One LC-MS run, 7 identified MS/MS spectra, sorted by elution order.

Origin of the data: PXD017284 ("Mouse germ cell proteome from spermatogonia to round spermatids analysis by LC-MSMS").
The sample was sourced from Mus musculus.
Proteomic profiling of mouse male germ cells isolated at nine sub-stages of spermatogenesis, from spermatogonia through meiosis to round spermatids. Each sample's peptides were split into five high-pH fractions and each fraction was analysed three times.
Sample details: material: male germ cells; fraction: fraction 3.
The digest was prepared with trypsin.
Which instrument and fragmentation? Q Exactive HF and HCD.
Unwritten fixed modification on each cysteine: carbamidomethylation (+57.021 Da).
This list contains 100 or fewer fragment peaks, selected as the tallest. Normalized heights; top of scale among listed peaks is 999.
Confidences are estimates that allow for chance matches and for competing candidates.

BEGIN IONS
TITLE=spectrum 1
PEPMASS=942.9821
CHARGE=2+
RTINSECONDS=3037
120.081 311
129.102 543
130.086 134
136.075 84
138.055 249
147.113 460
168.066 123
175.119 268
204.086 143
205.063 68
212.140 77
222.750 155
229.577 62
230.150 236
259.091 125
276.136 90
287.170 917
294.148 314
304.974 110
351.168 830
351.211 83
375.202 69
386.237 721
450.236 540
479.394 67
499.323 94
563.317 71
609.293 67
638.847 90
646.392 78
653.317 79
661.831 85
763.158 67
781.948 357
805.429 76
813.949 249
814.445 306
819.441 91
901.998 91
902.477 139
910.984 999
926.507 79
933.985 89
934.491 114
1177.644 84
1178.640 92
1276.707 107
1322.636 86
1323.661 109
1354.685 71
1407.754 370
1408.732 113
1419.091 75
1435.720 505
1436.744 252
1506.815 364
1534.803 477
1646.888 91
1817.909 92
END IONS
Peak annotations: y1 +K 147.113, y2 +M(ox) 294.148, y3 +G 351.168, y4 +V 450.236, y5 +I 563.317, y11++ 638.847, y14++ +PPR 813.949, b2 +EE 259.091, b5 +PPR 609.293, b7 +PL 819.441, b11 1322.636, b11++ 661.831, b12 +I 1435.720, b13 +V 1534.803, y1-H2O 129.102, y1-NH3 130.086, y2-CH4SO 230.150, y2-H2O 276.136, y3-CH4SO 287.170, y4-CH4SO 386.237, y5-CH4SO 499.323, y6-CH4SO 646.392, y14-NH3++ 805.429, b11-NH3++ 653.317, parent-CH4SO++ 910.984, parent-H2O++ 933.985, int PPR 351.211, int NFI 375.202, imm F 120.081, y14++ M+1 814.445, parent-H2O++ M+1 934.491
What it could be:
1. EEPPRPLQNNFIVGM(ox)K (prob. 99%)
Protein: Scm polycomb group protein like 2 (Scml2, B1AVB3)
Position in protein: 139-154

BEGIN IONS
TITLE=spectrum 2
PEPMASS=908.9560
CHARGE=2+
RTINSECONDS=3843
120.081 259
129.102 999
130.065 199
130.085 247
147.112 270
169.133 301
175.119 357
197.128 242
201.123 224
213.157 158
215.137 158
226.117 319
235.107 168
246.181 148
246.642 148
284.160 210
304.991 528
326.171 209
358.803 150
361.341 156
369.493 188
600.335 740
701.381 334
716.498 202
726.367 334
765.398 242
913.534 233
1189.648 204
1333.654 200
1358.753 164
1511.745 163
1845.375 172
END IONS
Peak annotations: y1 +K 147.112, y2 +V 246.181, y5 +PEQ 600.335, y6 +T 701.381, y8 +LV 913.534, y12 1333.654, y14++ +PV 765.398, y1-H2O 129.102, y1-NH3 130.085, int PVS 284.160
What it could be:
1. WTPVSM(ox)ADLVTPEQVK (prob. 90%)
Protein: Cyclin-G-associated kinase (Gak, Q99KY4)
Position in protein: 1243-1258

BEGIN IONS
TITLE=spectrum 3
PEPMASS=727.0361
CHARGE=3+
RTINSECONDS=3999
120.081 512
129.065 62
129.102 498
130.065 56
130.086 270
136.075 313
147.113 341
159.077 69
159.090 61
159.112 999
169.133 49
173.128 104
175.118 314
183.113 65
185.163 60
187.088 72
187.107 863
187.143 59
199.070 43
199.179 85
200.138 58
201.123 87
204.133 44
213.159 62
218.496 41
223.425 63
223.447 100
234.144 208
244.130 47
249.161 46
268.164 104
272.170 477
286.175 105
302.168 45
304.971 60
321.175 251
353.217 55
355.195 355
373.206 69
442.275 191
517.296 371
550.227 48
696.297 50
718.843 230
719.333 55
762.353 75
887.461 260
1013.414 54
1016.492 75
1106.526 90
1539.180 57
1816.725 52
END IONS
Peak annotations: y1 +K 147.113, y2 +S 234.144, y3 +S 321.175, y5 +PV 517.296, y8 +PWS 887.461, y9 +E 1016.492, y13++ 718.843, y14++ +S 762.353, b2 +SV 187.107, b3 +V 286.175, b4 +S 373.206, y1-H2O 129.102, y1-NH3 130.086, b3-H2O 268.164, b4-H2O 355.195, a2 159.112, int AS 159.077, int VL-CO 185.163, int VL 213.159, int PGHEE 550.227, imm W 159.090
What it could be:
1. SVVSVLASPGHEEPWSPVSSK (prob. 99%)
Protein: RIKEN cDNA 2900026A02 gene (2900026A02Rik, A0A1B0GR85)
Position in protein: 1038-1058

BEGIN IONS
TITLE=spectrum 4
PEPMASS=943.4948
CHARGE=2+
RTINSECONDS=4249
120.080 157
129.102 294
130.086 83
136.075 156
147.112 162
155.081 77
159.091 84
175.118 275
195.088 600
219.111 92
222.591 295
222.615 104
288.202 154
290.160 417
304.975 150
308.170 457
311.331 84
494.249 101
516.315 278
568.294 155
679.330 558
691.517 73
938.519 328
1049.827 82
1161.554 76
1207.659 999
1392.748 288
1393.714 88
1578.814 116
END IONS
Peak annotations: y1 +R 175.118, y2 +L 288.202, y4 +VE 516.315, y8 938.519, y11 +PAT 1207.659, y13 +GQ 1392.748, y14 +W 1578.814, b2 +HG 195.088, b3 +L 308.170, b4 +W 494.249, b6 +GQ 679.330, b3-H2O 290.160, imm W 159.091
What it could be:
1. HGLWGQPATPLPDVELR (prob. 99%)
Protein: DNA polymerase subunit gamma-1 (Polg, P54099)
Position in protein: 93-109

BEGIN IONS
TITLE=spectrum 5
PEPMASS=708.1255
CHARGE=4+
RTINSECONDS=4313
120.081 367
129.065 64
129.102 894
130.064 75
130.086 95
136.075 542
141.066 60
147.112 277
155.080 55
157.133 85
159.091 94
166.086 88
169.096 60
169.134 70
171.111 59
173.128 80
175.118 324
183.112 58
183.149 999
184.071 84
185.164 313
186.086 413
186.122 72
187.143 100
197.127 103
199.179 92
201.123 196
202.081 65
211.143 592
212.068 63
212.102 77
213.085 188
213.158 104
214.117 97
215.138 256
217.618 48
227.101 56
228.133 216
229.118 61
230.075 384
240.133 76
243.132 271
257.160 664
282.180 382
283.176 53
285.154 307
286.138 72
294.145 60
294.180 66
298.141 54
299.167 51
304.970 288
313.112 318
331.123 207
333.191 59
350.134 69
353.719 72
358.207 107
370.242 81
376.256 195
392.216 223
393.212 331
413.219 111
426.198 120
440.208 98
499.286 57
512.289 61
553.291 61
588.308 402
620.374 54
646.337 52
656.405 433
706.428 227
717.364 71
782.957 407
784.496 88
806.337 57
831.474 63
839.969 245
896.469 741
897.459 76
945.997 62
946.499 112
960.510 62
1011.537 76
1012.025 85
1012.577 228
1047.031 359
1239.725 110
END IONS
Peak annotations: y1 +K 147.112, y2 +W 333.191, y5 +PAS 588.308, y6 +E 717.364, y16++ 896.469, y17++ +V 945.997, y18++ +M 1011.537, y19++ +A 1047.031, b2 +AG 129.065, b3 +G 186.086, b4 +V 285.154, y1-H2O 129.102, y1-NH3 130.086, a4 257.160, imm W 159.091, y17++ M+1 946.499
What it could be:
1. AGGVLEPIAMVPPRPDLAAEKEPASWK (prob. 90%)
Protein: SHC SH2 domain-binding protein 1 (Shcbp1, Q9Z179)
Position in protein: 7-33

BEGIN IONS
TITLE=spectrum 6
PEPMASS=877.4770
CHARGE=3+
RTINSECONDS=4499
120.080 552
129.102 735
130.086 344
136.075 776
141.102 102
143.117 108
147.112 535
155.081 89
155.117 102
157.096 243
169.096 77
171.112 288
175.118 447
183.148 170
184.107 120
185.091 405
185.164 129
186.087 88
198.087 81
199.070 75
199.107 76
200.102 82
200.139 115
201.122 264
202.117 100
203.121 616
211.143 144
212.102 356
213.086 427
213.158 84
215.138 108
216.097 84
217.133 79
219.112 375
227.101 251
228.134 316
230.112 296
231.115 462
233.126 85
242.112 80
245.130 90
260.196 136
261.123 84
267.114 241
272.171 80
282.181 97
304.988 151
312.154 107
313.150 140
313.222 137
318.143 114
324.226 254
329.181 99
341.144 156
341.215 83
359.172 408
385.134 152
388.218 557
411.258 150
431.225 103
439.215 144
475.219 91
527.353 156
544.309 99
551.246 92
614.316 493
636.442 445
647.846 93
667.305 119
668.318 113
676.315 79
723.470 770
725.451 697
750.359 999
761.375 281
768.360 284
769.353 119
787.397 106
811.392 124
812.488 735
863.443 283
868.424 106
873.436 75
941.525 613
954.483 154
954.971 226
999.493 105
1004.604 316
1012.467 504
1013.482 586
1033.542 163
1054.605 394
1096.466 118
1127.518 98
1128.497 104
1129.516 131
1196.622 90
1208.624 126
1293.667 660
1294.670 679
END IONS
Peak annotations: y1 +K 147.112, y2 +L 260.196, y5 +GPL 527.353, y7 +PT 725.451, y8 +S 812.488, y9 +E 941.525, y10 +L 1054.605, y19++ 954.483, b3 +KLA 313.222, b6 +PLL 636.442, b7 +S 723.470, b10 +PPS 1004.604, y1-H2O 129.102, y1-NH3 130.086, int LAP 282.181, int PLL 324.226, int PDGD 385.134, int PLLS 411.258, int PPSPDG 551.246
What it could be:
1. KLAPLLSPPSPDGDSTLESPTGPLLK (prob. 90%)
Protein: Inner nuclear membrane protein Man1 (Lemd3, Q9WU40)
Position in protein: 373-398

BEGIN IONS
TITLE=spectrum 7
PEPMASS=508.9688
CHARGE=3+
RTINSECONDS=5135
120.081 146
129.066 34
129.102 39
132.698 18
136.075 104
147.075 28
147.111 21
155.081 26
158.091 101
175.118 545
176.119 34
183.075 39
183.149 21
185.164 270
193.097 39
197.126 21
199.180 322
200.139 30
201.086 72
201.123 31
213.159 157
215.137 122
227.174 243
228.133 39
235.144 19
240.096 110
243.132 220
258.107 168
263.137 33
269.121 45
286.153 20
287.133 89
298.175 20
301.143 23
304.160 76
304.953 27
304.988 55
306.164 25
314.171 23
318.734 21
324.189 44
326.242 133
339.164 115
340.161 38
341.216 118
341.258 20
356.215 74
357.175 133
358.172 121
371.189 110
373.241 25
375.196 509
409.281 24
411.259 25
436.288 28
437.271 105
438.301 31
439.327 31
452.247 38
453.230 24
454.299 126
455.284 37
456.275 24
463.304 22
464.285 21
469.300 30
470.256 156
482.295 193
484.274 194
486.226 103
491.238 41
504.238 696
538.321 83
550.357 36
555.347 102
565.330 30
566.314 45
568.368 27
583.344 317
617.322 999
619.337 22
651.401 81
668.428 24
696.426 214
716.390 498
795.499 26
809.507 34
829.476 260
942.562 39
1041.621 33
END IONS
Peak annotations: y1 +R 175.118, y2 +E 304.160, y3 +A 375.196, y4 +E 504.238, y5 +L 617.322, y6 +V 716.390, y7 +L 829.476, y8 +L 942.562, y9 +V 1041.621, b2 +LL 227.174, b3 +E 356.215, b4 +Q 484.274, b5 +V 583.344, b6 +L 696.426, b7 +L 809.507, y1-NH3 158.091, y2-H2O 286.153, y2-NH3 287.133, y3-NH3 358.172, y4-H2O 486.226, b5-H2O 565.330, b5-NH3 566.314, a2 199.180, a4 456.275, a5 555.347, a6 668.428, int EA-H2O 183.075, int VL-CO 185.164, int QV-CO 200.139, int EA 201.086, int VL 213.159, int LE-CO 215.137, int QV 228.133, int EQ-H2O 240.096, int LE 243.132, int EQ 258.107, int LEA 314.171, int VLL 326.242, int EQV-H2O 339.164, int QVL 341.216, int EQV 357.175, int LEQ 371.189, int LLVL 439.327, int QVLL 454.299, int LVLE 455.284, int LEQV 470.256
What it could be:
1. LLEQVLLVLEAER (prob. 99%)
Protein: Nucleolar protein 9 (Nop9, Q8BMC4)
Position in protein: 331-343